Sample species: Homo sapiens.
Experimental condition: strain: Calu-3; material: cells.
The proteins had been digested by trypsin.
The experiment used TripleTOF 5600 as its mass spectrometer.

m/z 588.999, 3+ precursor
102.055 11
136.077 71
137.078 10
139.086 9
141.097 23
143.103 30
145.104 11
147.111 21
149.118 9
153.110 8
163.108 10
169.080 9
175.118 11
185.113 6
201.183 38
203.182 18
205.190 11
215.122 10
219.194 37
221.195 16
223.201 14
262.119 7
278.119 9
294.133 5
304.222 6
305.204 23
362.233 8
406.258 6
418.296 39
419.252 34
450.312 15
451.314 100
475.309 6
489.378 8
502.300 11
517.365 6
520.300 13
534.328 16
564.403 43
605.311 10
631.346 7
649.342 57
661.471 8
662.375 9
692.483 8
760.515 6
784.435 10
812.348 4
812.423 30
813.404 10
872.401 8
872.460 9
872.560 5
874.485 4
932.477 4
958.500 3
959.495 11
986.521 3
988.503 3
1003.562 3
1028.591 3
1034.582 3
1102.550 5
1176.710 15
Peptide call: (itraq8)-NTEYFNQLK(itraq8), confident, 98%
Formula: C66[13C]14H125N19[15N]2O23
Intensity explained: 40%
Taxon: Homo sapiens
Neutral mass: 1763.975 Da
Residues the ladder does not order: N6-Q7
Ions assigned: y1 +K(itraq8) = 451.314; y2 +L = 564.403; b1 +(itraq8)-N = 419.252; b2 +T = 520.300; b3 +E = 649.342; b4 +Y = 812.423; b5 +F = 959.495; b2-H2O = 502.300; b3-H2O = 631.346; E immonium = 102.055; Y immonium = 136.077